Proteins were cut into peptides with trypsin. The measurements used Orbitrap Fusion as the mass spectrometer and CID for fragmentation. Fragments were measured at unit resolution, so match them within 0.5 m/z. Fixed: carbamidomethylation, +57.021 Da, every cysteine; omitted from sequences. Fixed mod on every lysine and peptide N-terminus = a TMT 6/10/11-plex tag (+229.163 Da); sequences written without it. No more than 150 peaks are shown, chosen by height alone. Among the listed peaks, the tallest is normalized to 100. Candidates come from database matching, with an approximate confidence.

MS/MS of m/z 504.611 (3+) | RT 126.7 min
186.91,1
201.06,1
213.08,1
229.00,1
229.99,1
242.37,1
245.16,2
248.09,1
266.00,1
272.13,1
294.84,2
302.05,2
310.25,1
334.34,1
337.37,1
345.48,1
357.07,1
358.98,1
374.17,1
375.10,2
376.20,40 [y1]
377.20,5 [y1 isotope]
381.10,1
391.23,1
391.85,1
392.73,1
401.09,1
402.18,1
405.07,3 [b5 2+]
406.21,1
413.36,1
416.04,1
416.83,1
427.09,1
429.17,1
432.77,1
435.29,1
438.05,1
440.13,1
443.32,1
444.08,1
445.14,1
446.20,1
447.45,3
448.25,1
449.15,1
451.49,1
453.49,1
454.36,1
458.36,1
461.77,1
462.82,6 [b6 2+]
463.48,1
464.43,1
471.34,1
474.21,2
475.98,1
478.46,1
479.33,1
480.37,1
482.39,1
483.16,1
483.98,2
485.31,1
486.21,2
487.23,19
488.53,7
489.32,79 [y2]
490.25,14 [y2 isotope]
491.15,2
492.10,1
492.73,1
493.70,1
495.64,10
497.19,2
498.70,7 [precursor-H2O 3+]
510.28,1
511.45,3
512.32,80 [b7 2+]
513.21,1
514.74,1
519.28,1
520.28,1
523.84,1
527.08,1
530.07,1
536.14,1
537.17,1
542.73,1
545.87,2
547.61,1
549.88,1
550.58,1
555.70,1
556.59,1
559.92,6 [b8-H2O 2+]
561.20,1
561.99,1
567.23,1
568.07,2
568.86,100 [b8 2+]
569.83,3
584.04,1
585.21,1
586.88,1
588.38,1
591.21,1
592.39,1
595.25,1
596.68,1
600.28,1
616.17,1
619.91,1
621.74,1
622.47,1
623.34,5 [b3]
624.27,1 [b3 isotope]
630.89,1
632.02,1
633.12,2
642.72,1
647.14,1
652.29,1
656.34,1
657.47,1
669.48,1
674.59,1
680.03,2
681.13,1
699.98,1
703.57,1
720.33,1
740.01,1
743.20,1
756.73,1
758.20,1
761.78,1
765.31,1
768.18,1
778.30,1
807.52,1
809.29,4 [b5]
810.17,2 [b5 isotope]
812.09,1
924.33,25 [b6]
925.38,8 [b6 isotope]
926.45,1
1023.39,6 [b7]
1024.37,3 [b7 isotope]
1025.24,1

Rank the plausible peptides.
#1 DMFGEDVLK [99%]